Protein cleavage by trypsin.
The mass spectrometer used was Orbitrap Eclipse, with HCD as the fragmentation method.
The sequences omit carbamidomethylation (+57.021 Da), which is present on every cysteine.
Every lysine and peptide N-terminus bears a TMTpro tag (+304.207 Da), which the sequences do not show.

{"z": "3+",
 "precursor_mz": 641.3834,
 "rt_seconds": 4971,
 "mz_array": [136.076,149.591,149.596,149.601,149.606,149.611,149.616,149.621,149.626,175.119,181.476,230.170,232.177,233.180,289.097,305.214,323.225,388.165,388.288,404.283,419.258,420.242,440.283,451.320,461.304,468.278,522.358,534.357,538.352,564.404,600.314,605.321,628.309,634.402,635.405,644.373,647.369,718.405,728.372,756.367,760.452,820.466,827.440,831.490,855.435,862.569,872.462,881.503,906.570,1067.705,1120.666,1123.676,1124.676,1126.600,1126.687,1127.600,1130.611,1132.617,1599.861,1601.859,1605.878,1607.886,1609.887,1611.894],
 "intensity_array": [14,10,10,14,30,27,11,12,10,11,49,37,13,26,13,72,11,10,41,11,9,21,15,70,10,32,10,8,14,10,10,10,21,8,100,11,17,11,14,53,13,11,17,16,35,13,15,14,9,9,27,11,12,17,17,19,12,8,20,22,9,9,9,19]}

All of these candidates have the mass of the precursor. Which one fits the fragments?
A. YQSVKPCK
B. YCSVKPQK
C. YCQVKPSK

C. Ion types: b and y; matched: 2 for A, 3 for B and 10 for C.

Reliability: almost certain
Assigned peaks: 451.320 -> y1; 538.352 -> y2; 635.405 -> y3; 1067.705 -> y4; 534.357 -> y4^2+; 468.278 -> b1; 628.309 -> b2; 756.367 -> b3; 855.435 -> b4; 644.373 -> b5^2+; 440.283 -> a1; 600.314 -> a2; 728.372 -> a3; 827.440 -> a4; 388.165 -> int CQV; 820.466 -> int CQVK; 136.076 -> immonium Y; 305.214 -> tag ion